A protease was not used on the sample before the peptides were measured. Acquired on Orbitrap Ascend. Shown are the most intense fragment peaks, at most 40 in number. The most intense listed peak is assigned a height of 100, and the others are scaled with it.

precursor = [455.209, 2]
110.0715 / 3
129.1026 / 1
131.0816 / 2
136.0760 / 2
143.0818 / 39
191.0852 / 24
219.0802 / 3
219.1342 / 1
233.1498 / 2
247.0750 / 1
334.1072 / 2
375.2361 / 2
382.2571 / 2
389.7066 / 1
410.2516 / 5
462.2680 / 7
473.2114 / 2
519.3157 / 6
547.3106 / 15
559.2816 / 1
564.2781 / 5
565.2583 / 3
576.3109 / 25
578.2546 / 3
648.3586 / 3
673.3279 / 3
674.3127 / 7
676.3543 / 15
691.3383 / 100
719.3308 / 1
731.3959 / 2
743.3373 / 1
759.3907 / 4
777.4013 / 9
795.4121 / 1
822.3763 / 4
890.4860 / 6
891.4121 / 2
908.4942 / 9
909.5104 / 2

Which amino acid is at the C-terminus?
Leucine or isoleucine [L/I].

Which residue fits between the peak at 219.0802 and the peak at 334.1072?
The distance between the peaks is 115.0270, which fits the residue mass of aspartate (D), 115.0269.

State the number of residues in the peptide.
8 residues in total.

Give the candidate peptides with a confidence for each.
- SMDNSRSL (99%)

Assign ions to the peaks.
a2 (191.0852), b2 (219.0802), y2 (219.1342), int. MD (247.0750), b3 (334.1072), y3 (375.2361), y4 (462.2680), int. DNSR (473.2114), y5-NH3 (559.2816), y5 (576.3109), y6-H2O (673.3279), y6-NH3 (674.3127), y6 (691.3383), y7 (822.3763)